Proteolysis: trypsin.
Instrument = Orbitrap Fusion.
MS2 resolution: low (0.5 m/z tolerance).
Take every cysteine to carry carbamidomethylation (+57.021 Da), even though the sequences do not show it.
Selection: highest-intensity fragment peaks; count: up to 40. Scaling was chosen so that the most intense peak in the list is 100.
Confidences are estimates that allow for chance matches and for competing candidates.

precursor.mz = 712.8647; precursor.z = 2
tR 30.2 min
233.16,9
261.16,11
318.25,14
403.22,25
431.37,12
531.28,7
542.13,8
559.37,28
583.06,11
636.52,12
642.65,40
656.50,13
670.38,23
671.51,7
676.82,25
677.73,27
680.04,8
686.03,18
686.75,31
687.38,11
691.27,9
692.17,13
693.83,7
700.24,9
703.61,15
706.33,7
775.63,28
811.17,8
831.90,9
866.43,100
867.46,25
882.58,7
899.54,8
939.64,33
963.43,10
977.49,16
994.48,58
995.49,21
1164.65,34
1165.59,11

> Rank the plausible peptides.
{"IFGIQPVAEYCK": "near certain, 99%"}

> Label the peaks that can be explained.
m/z 233.16: a2
m/z 261.16: b2
m/z 318.25: b3
m/z 431.37: b4
m/z 531.28: a5
m/z 559.37: b5
m/z 583.06: y10^2
m/z 656.50: b6 or y11^2
m/z 670.38: y5
m/z 671.51: y5 13C
m/z 866.43: y7
m/z 867.46: y7 13C
m/z 977.49: y8-NH3
m/z 994.48: y8
m/z 995.49: y8 13C
m/z 1164.65: y10
m/z 1165.59: y10 13C